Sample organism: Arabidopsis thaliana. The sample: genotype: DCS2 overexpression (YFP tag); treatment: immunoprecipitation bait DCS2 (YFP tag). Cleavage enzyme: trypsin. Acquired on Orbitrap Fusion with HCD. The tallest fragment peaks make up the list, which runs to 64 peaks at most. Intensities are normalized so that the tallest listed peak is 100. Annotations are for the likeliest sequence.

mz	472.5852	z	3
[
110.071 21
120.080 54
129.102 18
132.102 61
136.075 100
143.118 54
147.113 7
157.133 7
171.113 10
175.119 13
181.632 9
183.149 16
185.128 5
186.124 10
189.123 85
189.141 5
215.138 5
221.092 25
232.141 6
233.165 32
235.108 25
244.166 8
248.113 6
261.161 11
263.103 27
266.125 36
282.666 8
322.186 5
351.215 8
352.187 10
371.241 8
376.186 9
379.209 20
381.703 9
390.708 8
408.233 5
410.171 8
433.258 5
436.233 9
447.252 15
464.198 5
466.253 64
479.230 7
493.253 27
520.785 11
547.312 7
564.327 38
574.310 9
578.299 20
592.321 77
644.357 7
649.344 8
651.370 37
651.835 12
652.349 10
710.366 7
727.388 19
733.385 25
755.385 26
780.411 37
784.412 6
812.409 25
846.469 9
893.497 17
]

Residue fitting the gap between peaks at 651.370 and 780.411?
The match is glutamate (E): gap 129.041, residue mass 129.043.

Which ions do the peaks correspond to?
175.119: y1 | 232.141: y2 | 466.253: y4 | 651.370: y6 | 780.411: y7 | 390.708: y7++ | 893.497: y8 | 447.252: y8++ | 520.785: y9++ | 578.299: y10++ | 651.835: y11++ | 261.161: b2 | 376.186: b3 | 381.703: y7-H2O++ | 233.165: a2 | 410.171: int(FDF) | 110.071: immonium H | 120.080: immonium F

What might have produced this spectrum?
IFDFLEGKPHGR (99%)

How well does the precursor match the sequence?
The calculated m/z comes out at 472.5859, for an error of -1.4 ppm.